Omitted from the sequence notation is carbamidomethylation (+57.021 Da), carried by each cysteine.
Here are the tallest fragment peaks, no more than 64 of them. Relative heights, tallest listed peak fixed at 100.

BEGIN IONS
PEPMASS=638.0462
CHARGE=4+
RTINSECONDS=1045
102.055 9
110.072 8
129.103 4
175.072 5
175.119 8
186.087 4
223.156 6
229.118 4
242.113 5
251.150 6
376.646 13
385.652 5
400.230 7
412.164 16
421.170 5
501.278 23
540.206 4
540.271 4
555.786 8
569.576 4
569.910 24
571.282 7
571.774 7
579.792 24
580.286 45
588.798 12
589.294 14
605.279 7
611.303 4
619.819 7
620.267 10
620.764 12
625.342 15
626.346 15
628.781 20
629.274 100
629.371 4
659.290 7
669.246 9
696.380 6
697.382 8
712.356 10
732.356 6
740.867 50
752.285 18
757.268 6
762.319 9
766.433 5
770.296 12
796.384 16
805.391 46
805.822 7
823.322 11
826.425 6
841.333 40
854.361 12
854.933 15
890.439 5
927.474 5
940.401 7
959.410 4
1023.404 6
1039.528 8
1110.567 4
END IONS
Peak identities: 629.371 -> y5 | 766.433 -> y6 | 1039.528 -> y9 | 1110.567 -> y10 | 555.786 -> y10++ | 619.819 -> y11++ | 712.356 -> y13++ | 740.867 -> y14++ | 805.391 -> y15++ | 890.439 -> y17++ | 540.206 -> b5 | 669.246 -> b6 | 770.296 -> b7 | 385.652 -> b7++ | 841.333 -> b8 | 421.170 -> b8++ | 940.401 -> b9 | 129.103 -> y1-H2O | 611.303 -> y11-NH3++ | 732.356 -> y14-NH3++ | 796.384 -> y15-H2O++ | 752.285 -> b7-H2O | 376.646 -> b7-H2O++ | 823.322 -> b8-H2O | 412.164 -> b8-H2O++ | 186.087 -> int(GQ) | 229.118 -> int(VE) | 102.055 -> Imm-E | 110.072 -> Imm-H
Putative peptide: HEEGSETAVEGGQQASGEHQTRPK
Reliability: confident, 99%
Modified residues: none; Formula: C102H161N35O42; Matched intensity: 42%; Protein: Rho GTPase-activating protein 6 (Arhgap6, O54834); Protein positions: 914-937; Observed mass: 2548.156 Da; Order not shown by the fragments: H1-S5, G12-Q13, S16-E18, Q20-K24

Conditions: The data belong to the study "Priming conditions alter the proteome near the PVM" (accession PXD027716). This one is from Mus musculus. Conditions of this sample: strain: T. gondii ME49 expressing GFP and luciferase; material: bone marrow-derived dendritic cells; treatment: Toxoplasma gondii infection; time: 2 h post-infection. The digesting enzyme was trypsin. Instrument: Q Exactive HF; fragmentation: HCD.